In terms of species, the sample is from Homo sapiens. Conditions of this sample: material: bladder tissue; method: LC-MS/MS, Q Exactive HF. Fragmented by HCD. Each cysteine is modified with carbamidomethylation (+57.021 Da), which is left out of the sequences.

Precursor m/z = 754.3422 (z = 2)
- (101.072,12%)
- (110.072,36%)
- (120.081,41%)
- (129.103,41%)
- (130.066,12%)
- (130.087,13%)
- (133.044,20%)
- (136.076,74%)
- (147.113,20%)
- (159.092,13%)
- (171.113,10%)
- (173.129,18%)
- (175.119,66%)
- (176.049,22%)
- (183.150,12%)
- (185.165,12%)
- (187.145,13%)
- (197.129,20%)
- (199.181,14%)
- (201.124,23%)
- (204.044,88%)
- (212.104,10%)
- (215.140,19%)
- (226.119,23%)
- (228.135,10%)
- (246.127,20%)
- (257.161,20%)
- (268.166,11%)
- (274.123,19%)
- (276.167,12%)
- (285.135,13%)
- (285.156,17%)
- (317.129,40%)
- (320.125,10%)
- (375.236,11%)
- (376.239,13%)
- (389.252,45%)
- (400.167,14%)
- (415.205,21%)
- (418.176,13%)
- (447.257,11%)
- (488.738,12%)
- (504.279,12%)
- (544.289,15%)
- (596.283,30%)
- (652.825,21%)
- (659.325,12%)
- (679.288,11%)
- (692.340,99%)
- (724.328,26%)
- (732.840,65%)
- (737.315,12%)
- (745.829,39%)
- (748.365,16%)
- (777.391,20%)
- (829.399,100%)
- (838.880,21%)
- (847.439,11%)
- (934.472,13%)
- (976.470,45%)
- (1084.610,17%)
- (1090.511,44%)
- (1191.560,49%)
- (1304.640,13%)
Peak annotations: 175.119 -> y1 +R | 276.167 -> y2 +T | 389.252 -> y3 +L | 504.279 -> y4 +D | 692.340 -> y6 +GM | 829.399 -> y7 +H | 415.205 -> y7(2+) | 976.470 -> y8 +F | 488.738 -> y8(2+) | 1090.511 -> y9 +N | 1191.560 -> y10 +T | 596.283 -> y10(2+) | 1304.640 -> y11 +L | 652.825 -> y11(2+) | 204.044 -> b1 +(+43.01)-C | 317.129 -> b2 +L | 418.176 -> b3 +T | 679.288 -> b5 +NF | 400.167 -> b3-H2O | 176.049 -> a1 | 745.829 -> parent-NH3(2+) | 187.145 -> int LT-CO | 197.129 -> int LT-H2O | 215.140 -> int LT | 285.135 -> int FH | 110.072 -> imm H | 120.081 -> imm F | 133.044 -> imm C(cam)
Possible peptides: {"(+43.01)-CLTNFHGMDLTR": "near certain, 99%"}
Elemental formula: C62H98N20O20S2; Intensity explained: 59%; Source protein: Small ribosomal subunit protein eS1 (RPS3A, P61247); Position in protein: 96-107; Observed mass: 1506.670 Da; Order not shown by the fragments: G7-M8